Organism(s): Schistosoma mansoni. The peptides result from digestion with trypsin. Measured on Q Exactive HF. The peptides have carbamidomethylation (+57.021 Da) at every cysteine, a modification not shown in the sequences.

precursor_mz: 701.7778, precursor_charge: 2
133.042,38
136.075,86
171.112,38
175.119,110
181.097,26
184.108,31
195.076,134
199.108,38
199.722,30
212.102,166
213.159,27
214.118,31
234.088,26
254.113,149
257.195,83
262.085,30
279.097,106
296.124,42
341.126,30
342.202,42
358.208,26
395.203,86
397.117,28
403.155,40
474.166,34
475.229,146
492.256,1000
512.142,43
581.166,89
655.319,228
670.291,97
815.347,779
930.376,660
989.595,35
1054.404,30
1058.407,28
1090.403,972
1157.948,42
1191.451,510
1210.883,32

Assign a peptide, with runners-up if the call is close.
NPTCDCYPGYR
Match probability: 0.99

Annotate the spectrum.
* 133.04 = immonium C(cam)
* 136.08 = immonium Y
* 171.11 = int. PT-CO
* 175.12 = y1
* 181.10 = int. PT-H2O
* 184.11 = a2
* 195.08 = b2-NH3
* 199.11 = int. PT
* 212.10 = b2
* 234.09 = int. TC-CO
* 262.09 = int. TC
* 296.12 = b3-NH3
* 395.20 = y3
* 474.17 = int. PTCD
* 475.23 = y4-NH3
* 492.26 = y4
* 655.32 = y5
* 815.35 = y6
* 930.38 = y7
* 1090.40 = y8
* 1191.45 = y9

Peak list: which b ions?
b2.

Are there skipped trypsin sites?
It has none.